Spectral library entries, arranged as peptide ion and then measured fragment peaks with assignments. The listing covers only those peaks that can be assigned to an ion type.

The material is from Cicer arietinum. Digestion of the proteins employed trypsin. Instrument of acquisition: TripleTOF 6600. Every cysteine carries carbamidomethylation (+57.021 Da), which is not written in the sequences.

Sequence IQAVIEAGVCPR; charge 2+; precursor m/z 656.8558
Peak: 225.126, Intensity: 17 b2-NH3
Peak: 242.152, Intensity: 67 b2
Peak: 299.172, Intensity: 11 QAV internal
Peak: 313.187, Intensity: 39 b3
Peak: 384.261, Intensity: 11 a4
Peak: 412.257, Intensity: 28 b4
Peak: 432.209, Intensity: 28 y3
Peak: 442.221, Intensity: 6 y8-H2O^2+
Peak: 531.271, Intensity: 6 y4
Peak: 588.286, Intensity: 28 y5
Peak: 659.326, Intensity: 44 y6
Peak: 788.374, Intensity: 83 y7
Peak: 901.455, Intensity: 85 y8
Peak: 1000.530, Intensity: 44 y9
Peak: 1071.555, Intensity: 100 y10
Posterior probability: 99%

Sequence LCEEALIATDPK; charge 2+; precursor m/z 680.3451
Peak: 244.165, Intensity: 100 y2
Peak: 274.125, Intensity: 43 b2
Peak: 298.211, Intensity: 14 ALI internal
Peak: 403.162, Intensity: 14 b3
Peak: 419.124, Intensity: 19 CEE internal
Peak: 443.211, Intensity: 14 y4-NH3
Peak: 460.241, Intensity: 14 y4
Peak: 490.157, Intensity: 29 CEEA internal
Peak: 531.278, Intensity: 34 y5
Peak: 603.244, Intensity: 19 b5
Peak: 644.362, Intensity: 23 y6
Peak: 757.435, Intensity: 29 y7
Peak: 828.480, Intensity: 33 y8
Peak: 957.507, Intensity: 19 y9
Peak: 1086.587, Intensity: 53 y10
Peak: 1246.582, Intensity: 19 y11
Posterior probability: 99%

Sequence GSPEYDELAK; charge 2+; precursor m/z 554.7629
Peak: 117.067, Intensity: 5 a2
Peak: 129.102, Intensity: 3 y1-H2O
Peak: 130.086, Intensity: 3 y1-NH3
Peak: 145.061, Intensity: 6 b2
Peak: 147.112, Intensity: 7 y1
Peak: 199.108, Intensity: 10 PE-CO internal
Peak: 218.151, Intensity: 6 y2
Peak: 227.103, Intensity: 13 PE internal
Peak: 331.235, Intensity: 4 y3
Peak: 390.169, Intensity: 3 PEY internal
Peak: 442.262, Intensity: 2 y4-H2O
Peak: 460.277, Intensity: 3 y4
Peak: 482.733, Intensity: 100 y8^2+
Peak: 505.196, Intensity: 2 PEYD internal
Peak: 526.248, Intensity: 2 y9^2+
Peak: 537.180, Intensity: 2 EYDE internal
Peak: 575.307, Intensity: 5 y5
Peak: 634.232, Intensity: 5 PEYDE internal
Peak: 738.367, Intensity: 36 y6
Peak: 747.323, Intensity: 4 PEYDEL internal
Peak: 849.398, Intensity: 3 y7-H2O
Peak: 867.410, Intensity: 30 y7
Peak: 873.356, Intensity: 1 b8-H2O
Peak: 946.451, Intensity: 2 y8-H2O
Peak: 964.461, Intensity: 23 y8
Posterior probability: 99%

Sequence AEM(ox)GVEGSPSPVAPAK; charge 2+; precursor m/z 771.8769
Peak: 129.103, Intensity: 10 y1-H2O
Peak: 173.093, Intensity: 10 a2
Peak: 240.133, Intensity: 10 APA internal
Peak: 304.134, Intensity: 25 M(ox)GV internal
Peak: 315.204, Intensity: 94 y3
Peak: 348.123, Intensity: 30 b3
Peak: 386.232, Intensity: 22 y4
Peak: 405.140, Intensity: 15 b4
Peak: 433.177, Intensity: 15 EM(ox)GV internal
Peak: 476.221, Intensity: 44 a5
Peak: 504.217, Intensity: 15 b5
Peak: 582.362, Intensity: 34 y6
Peak: 766.451, Intensity: 40 y8
Peak: 853.491, Intensity: 15 y9
Peak: 893.475, Intensity: 10 y10-NH3
Peak: 910.504, Intensity: 54 y10
Peak: 1021.518, Intensity: 10 y11-H2O
Peak: 1039.541, Intensity: 100 y11
Peak: 1195.638, Intensity: 45 y13
Posterior probability: 99%